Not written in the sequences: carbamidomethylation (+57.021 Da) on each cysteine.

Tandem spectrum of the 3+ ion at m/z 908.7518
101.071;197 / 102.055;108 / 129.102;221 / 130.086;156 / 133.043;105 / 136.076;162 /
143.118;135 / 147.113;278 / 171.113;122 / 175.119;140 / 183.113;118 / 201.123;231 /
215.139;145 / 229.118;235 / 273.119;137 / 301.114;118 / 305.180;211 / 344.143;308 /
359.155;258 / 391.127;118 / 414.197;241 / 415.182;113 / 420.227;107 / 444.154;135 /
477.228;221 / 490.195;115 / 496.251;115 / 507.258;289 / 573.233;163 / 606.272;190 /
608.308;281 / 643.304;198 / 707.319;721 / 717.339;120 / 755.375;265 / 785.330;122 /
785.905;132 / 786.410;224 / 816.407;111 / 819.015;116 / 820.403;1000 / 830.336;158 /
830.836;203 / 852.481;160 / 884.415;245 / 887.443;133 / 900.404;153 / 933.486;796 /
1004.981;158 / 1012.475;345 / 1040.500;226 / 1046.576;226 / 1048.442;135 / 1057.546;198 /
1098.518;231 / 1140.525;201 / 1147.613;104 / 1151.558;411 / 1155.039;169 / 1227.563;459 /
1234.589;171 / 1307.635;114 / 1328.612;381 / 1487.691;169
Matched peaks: [(147.113, "y1"), (305.180, "y3"), (477.228, "y5"), (606.272, "y6"), (707.319, "y7"), (820.403, "y8"), (933.486, "y9"), (1046.576, "y10"), (1147.613, "y11"), (1004.981, "y19++"), (1040.500, "y20++"), (1155.039, "y22++"), (229.118, "b2"), (344.143, "b3"), (415.182, "b4"), (129.102, "y1-H2O"), (130.086, "y1-NH3"), (830.336, "b16-H2O++"), (201.123, "a2"), (215.139, "int TL"), (301.114, "int DAN"), (391.127, "int TEC"), (102.055, "imm(E)"), (133.043, "imm(C(cam))"), (830.836, "b16-H2O++ M+1")]
Proposed sequence: LDDANDAGGRNSTECTLILTEGDSAK with an M+1 precursor [0.90]
Mods: only the fixed ones; Calculated mass: 2722.2352 Da; Intensity explained: 46%; Protein: DNA topoisomerase 2-alpha (TOP2A, P11388); Protein positions: 441-466; Organism: Homo sapiens; Residues the ladder does not order: L1-D2, N5-D6, G8-C15, G22-D23, S24-A25

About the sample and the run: The sample was prepared from Homo sapiens. Sample details: method: strong cation exchange fractionation; extract: strong cation exchange peptide fraction; fraction: SCX fraction 3. For digestion, trypsin was used. Fragmented using HCD.